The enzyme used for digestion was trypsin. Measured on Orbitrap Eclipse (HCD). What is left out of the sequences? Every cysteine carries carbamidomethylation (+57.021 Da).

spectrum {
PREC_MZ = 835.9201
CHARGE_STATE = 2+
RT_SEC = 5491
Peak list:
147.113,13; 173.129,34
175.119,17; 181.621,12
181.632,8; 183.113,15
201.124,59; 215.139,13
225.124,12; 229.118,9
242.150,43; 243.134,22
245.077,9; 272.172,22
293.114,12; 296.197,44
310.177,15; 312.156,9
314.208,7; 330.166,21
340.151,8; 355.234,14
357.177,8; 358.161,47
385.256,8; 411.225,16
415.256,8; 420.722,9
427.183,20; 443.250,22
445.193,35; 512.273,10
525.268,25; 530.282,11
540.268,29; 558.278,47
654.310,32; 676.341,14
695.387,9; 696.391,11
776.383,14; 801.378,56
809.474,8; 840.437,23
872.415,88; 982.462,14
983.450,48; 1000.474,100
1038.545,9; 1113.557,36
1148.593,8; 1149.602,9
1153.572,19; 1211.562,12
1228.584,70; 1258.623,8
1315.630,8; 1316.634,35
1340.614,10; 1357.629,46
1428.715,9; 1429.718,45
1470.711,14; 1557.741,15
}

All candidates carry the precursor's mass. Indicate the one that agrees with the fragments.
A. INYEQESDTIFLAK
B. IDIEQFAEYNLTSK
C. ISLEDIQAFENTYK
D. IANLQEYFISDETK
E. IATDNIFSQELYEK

ISLEDIQAFENTYK, choice C. b and y ion matches: 4 for A, 3 for B, 17 for C, 2 for D and 2 for E.

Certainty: 0.99
Fragment ions: [(147.113, "y1"), (173.129, "a2"), (183.113, "b2-H2O"), (201.124, "b2"), (215.139, "internal-LE-CO"), (225.124, "internal-LE-H2O"), (229.118, "internal-DI"), (242.150, "internal-IQ"), (243.134, "internal-LE"), (245.077, "internal-ED"), (296.197, "b3-H2O"), (310.177, "y2"), (312.156, "internal-SLE-H2O"), (314.208, "b3"), (330.166, "internal-SLE"), (340.151, "internal-LED-H2O"), (357.177, "internal-DIQ"), (358.161, "internal-LED"), (411.225, "y3"), (415.256, "a4"), (443.250, "b4"), (445.193, "internal-SLED"), (525.268, "y4"), (530.282, "a5"), (540.268, "b5-H2O"), (558.278, "b5"), (654.310, "y5"), (801.378, "y6"), (872.415, "y7"), (982.462, "y8-H2O"), (983.450, "y8-NH3"), (1000.474, "y8"), (1113.557, "y9"), (1211.562, "y10-NH3"), (1228.584, "y10"), (1357.629, "y11"), (1470.711, "y12"), (1557.741, "y13")]